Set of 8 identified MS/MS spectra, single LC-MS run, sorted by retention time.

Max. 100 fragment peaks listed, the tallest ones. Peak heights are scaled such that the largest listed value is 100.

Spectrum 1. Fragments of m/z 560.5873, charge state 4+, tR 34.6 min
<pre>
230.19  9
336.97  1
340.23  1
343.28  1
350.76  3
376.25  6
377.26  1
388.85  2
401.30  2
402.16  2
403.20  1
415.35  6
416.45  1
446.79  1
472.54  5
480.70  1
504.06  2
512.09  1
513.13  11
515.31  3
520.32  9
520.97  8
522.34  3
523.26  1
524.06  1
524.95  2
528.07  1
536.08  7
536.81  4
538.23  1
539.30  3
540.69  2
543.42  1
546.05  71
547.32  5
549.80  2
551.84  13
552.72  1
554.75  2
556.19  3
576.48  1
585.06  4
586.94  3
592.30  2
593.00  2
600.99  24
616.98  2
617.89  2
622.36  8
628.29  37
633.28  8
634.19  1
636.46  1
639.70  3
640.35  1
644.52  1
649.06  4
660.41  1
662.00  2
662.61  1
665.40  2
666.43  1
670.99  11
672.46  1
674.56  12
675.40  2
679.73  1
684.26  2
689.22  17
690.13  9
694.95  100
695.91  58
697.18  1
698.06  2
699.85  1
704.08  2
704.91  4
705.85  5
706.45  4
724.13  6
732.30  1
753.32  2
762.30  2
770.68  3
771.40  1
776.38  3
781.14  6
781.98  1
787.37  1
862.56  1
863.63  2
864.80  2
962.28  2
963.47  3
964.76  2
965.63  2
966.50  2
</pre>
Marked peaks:
mz,ion
376.25,y1 +K[TMT6plex]
520.32,y6^2
585.06,y7^2 +E
649.06,y8^2 +Q
705.85,y9^2 +N
770.68,y10^2 +E
633.28,y11^3 +K[TMT6plex]
415.35,b3^2 +[TMT6plex]-LK[TMT6plex]E
600.99,b6^2 +NQE
674.56,b7^2 +F
724.13,b8^2 +V
781.14,b9^2 +N
622.36,b11^3 +FR
515.31,y2-NH3
377.26,y1 13C
Match: [TMT6plex]-LK[TMT6plex]ENQEFVNFRK[TMT6plex], 99%

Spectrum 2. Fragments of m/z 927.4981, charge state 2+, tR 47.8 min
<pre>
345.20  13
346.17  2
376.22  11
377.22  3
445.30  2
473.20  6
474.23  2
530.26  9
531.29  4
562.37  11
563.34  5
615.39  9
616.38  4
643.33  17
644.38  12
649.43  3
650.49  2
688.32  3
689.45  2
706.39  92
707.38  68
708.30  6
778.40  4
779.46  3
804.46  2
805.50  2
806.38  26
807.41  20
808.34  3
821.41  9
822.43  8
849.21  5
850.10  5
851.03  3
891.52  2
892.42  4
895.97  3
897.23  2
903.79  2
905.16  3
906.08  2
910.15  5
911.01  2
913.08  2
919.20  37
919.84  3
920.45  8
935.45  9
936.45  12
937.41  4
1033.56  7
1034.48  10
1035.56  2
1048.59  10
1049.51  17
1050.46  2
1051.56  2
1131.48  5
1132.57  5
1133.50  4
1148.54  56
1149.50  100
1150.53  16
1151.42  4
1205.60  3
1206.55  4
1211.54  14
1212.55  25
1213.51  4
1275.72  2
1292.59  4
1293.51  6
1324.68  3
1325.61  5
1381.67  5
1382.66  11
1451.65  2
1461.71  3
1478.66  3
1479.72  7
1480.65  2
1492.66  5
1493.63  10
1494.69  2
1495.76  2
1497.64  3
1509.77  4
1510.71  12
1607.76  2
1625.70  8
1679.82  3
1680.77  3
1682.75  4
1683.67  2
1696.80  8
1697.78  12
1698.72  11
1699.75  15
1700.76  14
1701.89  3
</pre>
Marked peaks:
mz,ion
376.22,y1 +K[TMT6plex]
562.37,y2 +W
649.43,y3 +S
706.39,y4 +G
821.41,y5 +D
935.45,y6 +N
1048.59,y7 +I
1211.54,y8 +Y
1324.68,y9 +L
1381.67,y10 +G
1509.77,y11 +Q
345.20,b1 +[TMT6plex]-D
473.20,b2 +Q
530.26,b3 +G
643.33,b4 +L
806.38,b5 +Y
1033.56,b7 +IN
1148.54,b8 +D
1205.60,b9 +G
1292.59,b10 +S
1478.66,b11 +W
688.32,y4-H2O
804.46,y5-NH3
1492.66,y11-NH3
1131.48,b8-NH3
1461.71,b11-NH3
445.30,a2
615.39,a4
778.40,a5
891.52,a6
377.22,y1 13C
474.23,b2 13C
531.29,b3 13C
563.34,y2 13C
Match: [TMT6plex]-DQGLYINDGSWK[TMT6plex], 99%

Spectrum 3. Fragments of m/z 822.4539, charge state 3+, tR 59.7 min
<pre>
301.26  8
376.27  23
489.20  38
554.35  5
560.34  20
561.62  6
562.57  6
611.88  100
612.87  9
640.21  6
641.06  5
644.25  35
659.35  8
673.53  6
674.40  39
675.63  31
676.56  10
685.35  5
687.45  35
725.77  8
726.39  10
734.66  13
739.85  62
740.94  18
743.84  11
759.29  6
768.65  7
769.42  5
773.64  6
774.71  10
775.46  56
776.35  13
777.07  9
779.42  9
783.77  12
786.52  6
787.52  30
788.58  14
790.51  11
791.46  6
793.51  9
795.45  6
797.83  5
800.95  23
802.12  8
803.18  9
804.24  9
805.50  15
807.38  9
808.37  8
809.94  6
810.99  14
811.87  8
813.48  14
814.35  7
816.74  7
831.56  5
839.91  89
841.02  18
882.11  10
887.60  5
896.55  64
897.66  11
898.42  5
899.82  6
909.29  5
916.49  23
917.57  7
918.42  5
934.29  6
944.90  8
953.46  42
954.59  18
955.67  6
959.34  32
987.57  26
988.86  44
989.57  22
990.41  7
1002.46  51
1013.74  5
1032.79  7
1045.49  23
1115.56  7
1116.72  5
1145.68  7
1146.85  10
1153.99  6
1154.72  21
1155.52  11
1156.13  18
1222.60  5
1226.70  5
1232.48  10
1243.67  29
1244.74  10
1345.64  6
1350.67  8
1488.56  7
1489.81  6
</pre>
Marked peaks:
mz,ion
376.27,y1 +K[TMT6plex]
560.34,y3 +AL
674.40,y4 +N
787.52,y5 +L
916.49,y6 +E
987.57,y7 +A
1115.56,y8 +Q
1243.67,y10 +GA
809.94,y13^2 +EMD
554.35,b5^2
1222.60,b6 +D
611.88,b6^2
1350.67,b8 +GA
739.85,b9^2 +Q
775.46,b10^2 +A
839.91,b11^2 +E
896.55,b12^2 +L
953.46,b13^2 +N
988.86,b14^2 +A
1045.49,b15^2 +L
1226.70,y10-NH3
800.95,y13-H2O^2
489.20,y2 or b4^2
944.90,b13-NH3^2 or b13-H2O^2
788.58,y5 13C
917.57,y6 13C
1116.72,y8 13C
1244.74,y10 13C
Match: [TMT6plex]-MK[TMT6plex]EEMDGAQAELNALK[TMT6plex], 99%

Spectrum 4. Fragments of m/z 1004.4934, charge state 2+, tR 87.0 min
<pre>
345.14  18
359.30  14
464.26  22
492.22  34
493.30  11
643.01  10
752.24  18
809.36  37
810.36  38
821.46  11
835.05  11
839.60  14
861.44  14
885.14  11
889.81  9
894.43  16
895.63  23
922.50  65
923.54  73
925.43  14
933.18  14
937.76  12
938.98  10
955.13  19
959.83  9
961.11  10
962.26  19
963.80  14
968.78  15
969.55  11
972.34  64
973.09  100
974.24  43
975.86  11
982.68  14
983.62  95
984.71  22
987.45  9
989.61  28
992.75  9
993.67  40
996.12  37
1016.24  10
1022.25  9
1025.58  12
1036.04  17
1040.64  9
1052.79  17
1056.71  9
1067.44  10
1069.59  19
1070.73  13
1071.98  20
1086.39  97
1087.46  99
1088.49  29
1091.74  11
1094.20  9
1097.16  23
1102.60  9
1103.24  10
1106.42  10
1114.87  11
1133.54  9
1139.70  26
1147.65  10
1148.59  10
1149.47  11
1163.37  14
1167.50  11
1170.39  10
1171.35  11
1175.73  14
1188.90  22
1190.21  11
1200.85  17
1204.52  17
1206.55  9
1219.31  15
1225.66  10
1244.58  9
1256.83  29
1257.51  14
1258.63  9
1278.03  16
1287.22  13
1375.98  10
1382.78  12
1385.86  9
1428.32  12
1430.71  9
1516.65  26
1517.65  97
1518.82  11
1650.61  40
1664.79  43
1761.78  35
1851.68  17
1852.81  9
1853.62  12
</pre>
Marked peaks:
mz,ion
359.30,y3 +ALR
1086.39,y9
1516.65,y13
345.14,b1 +[TMT6plex]-D
492.22,b2 +F
752.24,b4 +PY
809.36,b5 +G
922.50,b6 +I
1148.59,b8 +PE
464.26,a2
894.43,a6
493.30,b2 13C
Match: [TMT6plex]-DFPYGIPEC[Nethylmaleimide]GTDALR, 99%

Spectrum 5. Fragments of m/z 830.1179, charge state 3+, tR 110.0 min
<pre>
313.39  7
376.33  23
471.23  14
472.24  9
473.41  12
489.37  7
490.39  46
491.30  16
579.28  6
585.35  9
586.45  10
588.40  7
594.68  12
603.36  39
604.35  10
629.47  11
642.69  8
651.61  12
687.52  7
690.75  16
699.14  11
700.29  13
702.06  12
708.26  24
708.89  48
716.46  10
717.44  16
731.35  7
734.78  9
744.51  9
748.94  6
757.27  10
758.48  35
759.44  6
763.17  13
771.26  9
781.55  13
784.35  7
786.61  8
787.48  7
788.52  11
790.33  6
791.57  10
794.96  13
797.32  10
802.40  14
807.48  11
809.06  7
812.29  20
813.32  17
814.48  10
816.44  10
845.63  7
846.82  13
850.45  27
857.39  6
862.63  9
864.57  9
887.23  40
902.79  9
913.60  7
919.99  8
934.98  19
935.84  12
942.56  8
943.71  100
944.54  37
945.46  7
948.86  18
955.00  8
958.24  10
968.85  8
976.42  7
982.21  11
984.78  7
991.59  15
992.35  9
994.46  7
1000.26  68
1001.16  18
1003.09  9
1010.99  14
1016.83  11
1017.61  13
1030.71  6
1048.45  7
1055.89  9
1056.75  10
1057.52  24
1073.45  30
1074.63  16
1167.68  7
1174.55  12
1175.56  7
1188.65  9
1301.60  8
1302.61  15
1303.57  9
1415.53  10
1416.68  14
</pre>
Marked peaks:
mz,ion
376.33,y1 +K[TMT6plex]
490.39,y2 +N
603.36,y3 +I
716.46,y4 +L
845.63,y5 +E
471.23,b2 +[TMT6plex]-QL
629.47,b4 +SA
757.27,b5 +Q
942.56,b7 +GQ
1174.55,b9 +MT
1302.61,b10 +Q
887.23,b13^2 +LC[Nethylmaleimide]E
943.71,b14^2 +L
1000.26,b15^2 +I
585.35,y3-H2O
857.39,y12-H2O^2
797.32,b6-NH3
708.26,y9^2 or b11^2
1073.45,y6 or b8
1415.53,b11 or y9
491.30,y2 13C
604.35,y3 13C
1175.56,b9 13C
1303.57,b10 13C
Match: [TMT6plex]-QLSAQGQMTQLC[Nethylmaleimide]ELINK[TMT6plex], 99%

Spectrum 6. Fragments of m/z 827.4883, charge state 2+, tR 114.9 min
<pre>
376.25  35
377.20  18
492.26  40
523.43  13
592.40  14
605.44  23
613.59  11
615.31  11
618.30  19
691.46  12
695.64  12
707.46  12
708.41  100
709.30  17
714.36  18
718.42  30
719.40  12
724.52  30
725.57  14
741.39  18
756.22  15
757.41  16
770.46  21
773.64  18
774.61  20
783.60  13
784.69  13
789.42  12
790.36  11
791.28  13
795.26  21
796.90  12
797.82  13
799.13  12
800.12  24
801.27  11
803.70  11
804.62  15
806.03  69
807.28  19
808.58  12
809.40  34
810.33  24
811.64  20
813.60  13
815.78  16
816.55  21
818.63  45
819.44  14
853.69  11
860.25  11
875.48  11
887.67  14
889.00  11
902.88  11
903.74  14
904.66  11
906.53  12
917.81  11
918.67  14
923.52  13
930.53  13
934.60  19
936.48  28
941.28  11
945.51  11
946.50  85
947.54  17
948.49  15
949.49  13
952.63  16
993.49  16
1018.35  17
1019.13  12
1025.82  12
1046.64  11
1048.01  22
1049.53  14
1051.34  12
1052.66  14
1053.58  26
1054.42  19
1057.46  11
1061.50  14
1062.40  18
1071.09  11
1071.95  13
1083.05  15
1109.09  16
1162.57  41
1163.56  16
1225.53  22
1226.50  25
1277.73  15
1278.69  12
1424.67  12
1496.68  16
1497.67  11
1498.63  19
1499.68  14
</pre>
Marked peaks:
mz,ion
376.25,y1 +K[TMT6plex]
523.43,y2 +F
708.41,y4 +GQ
936.48,y6 +LD
1049.53,y7 +L
1162.57,y8 +L
1277.73,y9 +D
377.20,b1 +[TMT6plex]-F
492.26,b2 +D
605.44,b3 +L
718.42,b4 +L
946.50,b6 +LD
818.63,precursor-H2O^2
709.30,y4 13C
719.40,b4 13C
947.54,b6 13C
1163.56,y8 13C
Match: [TMT6plex]-FDLLLDGQFK[TMT6plex], 99%

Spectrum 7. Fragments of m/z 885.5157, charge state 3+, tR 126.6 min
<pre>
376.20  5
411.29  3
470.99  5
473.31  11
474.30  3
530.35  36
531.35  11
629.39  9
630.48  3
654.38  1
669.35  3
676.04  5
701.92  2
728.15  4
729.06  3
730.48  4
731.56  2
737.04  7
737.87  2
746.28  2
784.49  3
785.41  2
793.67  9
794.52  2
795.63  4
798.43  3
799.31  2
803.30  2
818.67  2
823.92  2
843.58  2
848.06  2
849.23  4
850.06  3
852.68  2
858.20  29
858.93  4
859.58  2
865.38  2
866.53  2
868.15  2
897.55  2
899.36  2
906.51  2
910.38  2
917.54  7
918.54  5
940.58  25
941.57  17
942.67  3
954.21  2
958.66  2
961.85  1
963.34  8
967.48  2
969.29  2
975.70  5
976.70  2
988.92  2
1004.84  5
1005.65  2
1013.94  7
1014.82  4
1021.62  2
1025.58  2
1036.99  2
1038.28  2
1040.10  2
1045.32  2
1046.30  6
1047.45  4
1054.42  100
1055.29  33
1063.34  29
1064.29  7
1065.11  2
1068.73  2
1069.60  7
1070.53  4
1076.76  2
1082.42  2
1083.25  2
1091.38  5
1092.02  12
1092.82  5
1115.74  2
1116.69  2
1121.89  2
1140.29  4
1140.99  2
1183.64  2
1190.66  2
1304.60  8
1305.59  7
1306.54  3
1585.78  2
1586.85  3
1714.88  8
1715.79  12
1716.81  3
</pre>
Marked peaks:
mz,ion
376.20,y1 +K[TMT6plex]
473.31,y2 +P
530.35,y3 +G
629.39,y4 +V
730.48,y5 +T
940.58,y7 +PL
1069.60,y8 +E
676.04,y11^2 +PAL
975.70,y17^2
917.54,b6
1304.60,b10
737.04,b12^2 +PA
1585.78,b13 +L
793.67,b13^2
1714.88,b14 +E
858.20,b14^2
963.34,b16^2 +PL
1063.34,b18^2 +TV
1092.02,b19^2 +G
1140.29,b20^2 +P
784.49,b13-H2O^2
897.55,b15-H2O^2
1054.42,b18-H2O^2
474.30,y2 13C
531.35,y3 13C
630.48,y4 13C
731.56,y5 13C
941.57,y7 13C
1070.53,y8 13C
1305.59,b10 13C
Match: [TMT6plex]-LFSQLVESGNPALEPLTVGPK[TMT6plex], 99%

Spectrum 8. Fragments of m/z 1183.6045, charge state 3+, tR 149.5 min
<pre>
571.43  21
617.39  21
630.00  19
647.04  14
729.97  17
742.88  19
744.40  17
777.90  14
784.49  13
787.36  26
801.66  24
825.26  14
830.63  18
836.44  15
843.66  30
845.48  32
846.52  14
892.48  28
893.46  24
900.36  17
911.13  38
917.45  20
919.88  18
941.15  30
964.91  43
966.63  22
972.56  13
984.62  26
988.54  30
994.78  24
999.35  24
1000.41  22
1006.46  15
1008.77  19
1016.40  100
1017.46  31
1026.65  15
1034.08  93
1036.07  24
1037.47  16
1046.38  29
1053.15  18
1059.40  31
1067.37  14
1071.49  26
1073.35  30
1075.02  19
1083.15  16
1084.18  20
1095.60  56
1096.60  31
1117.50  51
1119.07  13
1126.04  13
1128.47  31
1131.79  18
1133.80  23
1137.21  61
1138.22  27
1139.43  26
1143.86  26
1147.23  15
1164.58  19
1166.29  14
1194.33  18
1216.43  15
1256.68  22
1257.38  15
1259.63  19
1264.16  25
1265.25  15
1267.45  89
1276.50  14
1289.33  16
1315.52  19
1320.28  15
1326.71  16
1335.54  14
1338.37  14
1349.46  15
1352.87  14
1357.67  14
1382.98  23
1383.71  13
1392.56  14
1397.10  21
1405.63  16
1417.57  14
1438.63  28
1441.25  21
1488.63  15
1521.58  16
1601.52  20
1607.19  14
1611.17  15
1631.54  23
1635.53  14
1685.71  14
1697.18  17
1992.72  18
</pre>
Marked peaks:
mz,ion
1016.40,y10
1276.50,y12 +IF
1405.63,y13 +E
1046.38,y18^2
1147.23,y20^2 +SD
1256.68,b7
729.97,b9^2 +SD
843.66,b11^2 +NL
1137.21,b15^2
1267.45,b17^2 +IF
1631.54,b25^2
1259.63,y12-NH3
1326.71,b8-NH3
571.43,b3 or b6^2
1017.46,y10 13C
Match: [TMT6plex]-DLLNK[TMT6plex]VDSDNLC[Nethylmaleimide]TEEIFPTEGAGTDLR, 90%

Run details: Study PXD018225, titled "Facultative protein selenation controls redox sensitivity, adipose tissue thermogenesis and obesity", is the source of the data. Taxon: Mus musculus. Tissue homogenized with TCEP and iodoacetamide or NEM alkylation, LysC/trypsin digestion, C18 SPE; nanoLC C18 180 min gradient, data-dependent MS/MS on Orbitrap (Fusion/Velos), some experiments with TMT SPS-MS3 quantitation. The proteins were cleaved with trypsin. Instrument: LTQ Orbitrap Velos (fragmentation by CID). Fragments were measured at unit resolution, so match them within 0.5 m/z.